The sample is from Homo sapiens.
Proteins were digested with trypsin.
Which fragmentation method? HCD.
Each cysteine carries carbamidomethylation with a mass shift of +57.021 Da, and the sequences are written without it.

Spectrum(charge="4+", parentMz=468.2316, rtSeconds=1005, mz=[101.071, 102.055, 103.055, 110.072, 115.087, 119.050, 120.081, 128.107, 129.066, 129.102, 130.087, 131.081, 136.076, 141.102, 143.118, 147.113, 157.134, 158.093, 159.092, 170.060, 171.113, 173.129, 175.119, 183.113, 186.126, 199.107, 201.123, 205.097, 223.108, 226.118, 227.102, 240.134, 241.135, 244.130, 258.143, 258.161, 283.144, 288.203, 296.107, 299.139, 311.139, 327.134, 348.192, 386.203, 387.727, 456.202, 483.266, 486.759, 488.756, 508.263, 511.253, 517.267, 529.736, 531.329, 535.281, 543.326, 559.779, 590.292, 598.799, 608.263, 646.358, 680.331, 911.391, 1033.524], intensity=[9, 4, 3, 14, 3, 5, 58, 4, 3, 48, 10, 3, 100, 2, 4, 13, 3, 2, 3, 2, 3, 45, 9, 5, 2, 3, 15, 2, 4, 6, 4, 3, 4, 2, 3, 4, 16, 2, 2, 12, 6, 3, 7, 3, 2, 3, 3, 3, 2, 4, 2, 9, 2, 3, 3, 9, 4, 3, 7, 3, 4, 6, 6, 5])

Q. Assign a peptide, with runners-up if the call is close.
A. {"TVFYYYGSDKDKQQK": "secure, 99%"}

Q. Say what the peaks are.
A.
101.071: imm(Q)
120.081: imm(F)
129.102: y1-H2O
130.087: y1-NH3
136.076: imm(Y)
147.113: y1
173.129: a2
183.113: b2-H2O
201.123: b2
244.130: internal DK
258.143: y2-NH3
283.144: internal FY-CO
299.139: internal YY-CO
311.139: internal FY
327.134: internal YY
348.192: b3
386.203: y3-NH3
387.727: y6 2+
488.756: y8 2+
508.263: y9-H2O 2+
511.253: b4
517.267: y9 2+
531.329: y4
590.292: y14 3+
598.799: y10 2+
646.358: y5
680.331: y11 2+
1033.524: y9

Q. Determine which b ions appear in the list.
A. b2, b3 and b4.

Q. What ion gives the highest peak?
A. The ion observed at m/z 136.076 is imm(Y). It represents the immonium ion of tyrosine.